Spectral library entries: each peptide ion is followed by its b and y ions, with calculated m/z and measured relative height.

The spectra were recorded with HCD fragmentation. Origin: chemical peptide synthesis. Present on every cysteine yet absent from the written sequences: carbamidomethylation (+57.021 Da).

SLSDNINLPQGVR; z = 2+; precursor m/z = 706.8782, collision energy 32
175.119 10 y(1)
201.123 18 b(2)
274.187 2 y(2)
288.155 4 b(3)
331.209 8 y(3)
403.182 4 b(4)
459.267 4 y(4)
517.225 6 b(5)
556.320 100 y(5)
630.309 7 b(6)
669.404 24 y(6)
744.352 2 b(7)
783.447 87 y(7)
857.436 4 b(8)
896.531 18 y(8)
1010.574 15 y(9)
1082.548 1 b(10)
1125.601 11 y(10)
1212.633 24 y(11)

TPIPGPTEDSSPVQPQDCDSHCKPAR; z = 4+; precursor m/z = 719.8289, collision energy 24
312.192 5 b(3)
343.209 2 y(3)
490.879 19 y(12)+++
533.565 2 y(13)+++
565.745 2 y(9)++
598.939 26 y(15)+++
623.259 2 y(10)++
627.949 3 y(16)+++
735.814 100 y(12)++
799.844 12 y(13)++
849.378 6 y(14)++
855.425 3 y(7)
855.708 4 y(23)+++
897.904 19 y(15)++
908.436 4 b(9)
941.420 2 y(16)++
995.468 10 b(10)
1082.500 27 b(11)
1278.621 7 b(13)
1406.680 4 b(14)

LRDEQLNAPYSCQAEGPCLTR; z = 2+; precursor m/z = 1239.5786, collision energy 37
175.119 41 y(1)
270.192 14 b(2)
276.167 8 y(2)
385.219 34 b(3)
389.251 7 y(3)
514.262 34 b(4)
549.281 3 y(4)
642.321 18 b(5)
646.334 14 y(5)
703.356 100 y(6)
755.405 11 b(6)
832.398 10 y(7)
869.448 30 b(7)
903.435 14 y(8)
940.485 33 b(8)
1031.494 10 y(9)
1191.525 9 y(10)
1200.601 10 b(10)
1278.557 9 y(11)
1441.620 7 y(12)
1447.663 5 b(12)
1538.673 42 y(13)
1575.722 3 b(13)
1609.710 15 y(14)
1723.753 11 y(15)
1775.802 17 b(15)
1832.823 4 b(16)
1836.837 4 y(16)

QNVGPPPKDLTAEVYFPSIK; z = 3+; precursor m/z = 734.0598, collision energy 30
147.113 30 y(1)
243.109 55 b(2)
260.197 14 y(2)
342.177 23 b(3)
399.199 12 b(4)
444.282 100 y(4)
591.350 36 y(5)
754.413 72 y(6)
852.964 27 y(15)++
853.482 67 y(7)
901.490 45 y(16)++
930.001 60 y(17)++
979.535 30 y(18)++
982.524 37 y(8)
1053.562 27 y(9)
1154.609 24 y(10)
1607.868 9 y(14)